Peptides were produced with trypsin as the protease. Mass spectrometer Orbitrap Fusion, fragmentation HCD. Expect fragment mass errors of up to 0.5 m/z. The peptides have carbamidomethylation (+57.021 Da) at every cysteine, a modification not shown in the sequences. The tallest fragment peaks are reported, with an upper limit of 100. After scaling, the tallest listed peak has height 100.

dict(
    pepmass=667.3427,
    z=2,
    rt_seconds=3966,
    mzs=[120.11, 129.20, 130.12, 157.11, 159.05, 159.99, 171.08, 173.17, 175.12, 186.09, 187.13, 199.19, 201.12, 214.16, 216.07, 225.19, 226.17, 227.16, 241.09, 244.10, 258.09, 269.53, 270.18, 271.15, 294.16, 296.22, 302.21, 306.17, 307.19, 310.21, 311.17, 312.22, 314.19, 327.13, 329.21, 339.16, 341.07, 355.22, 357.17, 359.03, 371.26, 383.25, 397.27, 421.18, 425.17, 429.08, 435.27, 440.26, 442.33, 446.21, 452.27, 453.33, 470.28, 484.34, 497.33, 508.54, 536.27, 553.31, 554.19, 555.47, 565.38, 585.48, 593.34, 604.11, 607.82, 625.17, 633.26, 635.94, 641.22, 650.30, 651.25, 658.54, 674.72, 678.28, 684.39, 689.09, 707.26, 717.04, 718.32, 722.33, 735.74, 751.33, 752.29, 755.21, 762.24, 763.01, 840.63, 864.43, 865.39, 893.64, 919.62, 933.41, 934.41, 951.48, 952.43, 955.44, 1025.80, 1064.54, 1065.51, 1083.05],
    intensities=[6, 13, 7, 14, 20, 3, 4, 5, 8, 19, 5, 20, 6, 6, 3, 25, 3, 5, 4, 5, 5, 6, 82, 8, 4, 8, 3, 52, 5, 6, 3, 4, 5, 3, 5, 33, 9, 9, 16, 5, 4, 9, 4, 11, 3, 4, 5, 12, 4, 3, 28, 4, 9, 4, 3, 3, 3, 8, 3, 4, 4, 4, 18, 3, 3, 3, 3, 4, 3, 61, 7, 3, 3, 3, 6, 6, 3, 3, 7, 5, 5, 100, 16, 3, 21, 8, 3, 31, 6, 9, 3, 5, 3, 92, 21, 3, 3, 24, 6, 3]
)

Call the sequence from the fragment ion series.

Taking the precursor at m/z 667.3427 with its charge of 2+, we get a neutral mass of 1332.671 Da.

From a start of water plus a proton (19.018), the y ions read from the C-terminal end:
y1 175.12: +156.10 = R
y2 306.17: +131.05 = M
y3 421.18: +115.01 = D
y4 536.27: +115.09 = D
y5 593.34: +57.07 = G
y6 650.30: +56.96 = G
y7 751.33: +101.03 = T
y8 864.43: +113.10 = L/I
y9 951.48: +87.05 = S
y10 1064.54: +113.06 = L/I
Mass difference, last y ion to MH+: 269.14 = possibly L/I + R (order not shown)

The b ladder begins at 1.007 (a proton) and is read from the N-terminus:
b ion 157.11: +156.10 = possibly R, or G + V (order not shown)
b ion 270.18: +113.07 = L/I
b ion 383.25: +113.07 = L/I
b ion 470.28: +87.03 = S
b ion 684.39: +214.11 = possibly D + V, or L/I + T (order not shown)

These singly charged ions give only part of the sequence: <gap 156.10>LLSLTGGDDMR. L is written for L/I.

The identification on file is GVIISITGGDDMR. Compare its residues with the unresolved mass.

GV weighs 156.090, for the gap of 156.10.
Whole peptide: calculated 1332.671 Da, measured 1332.671.

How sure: confident, 99%
Peak annotations: {"y1 +R": 175.12, "y2 +M": 306.17, "y3 +D": 421.18, "y4 +D": 536.27, "y5 +G": 593.34, "y6 +G": 650.30, "y7 +T": 751.33, "y8 +I": 864.43, "y9 +S": 951.48, "y10 +I": 1064.54, "b2 +GV": 157.11, "b3 +I": 270.18, "b4 +I": 383.25, "b5 +S": 470.28, "b7 +IT": 684.39, "y6-NH3": 633.26, "y9-H2O": 933.41, "b5-H2O": 452.27, "b6-H2O": 565.38, "a2": 129.20, "a4": 355.22, "a5": 442.33, "y6 13C": 651.25, "y7 13C": 752.29, "y8 13C": 865.39, "y9 13C": 952.43, "y10 13C": 1065.51}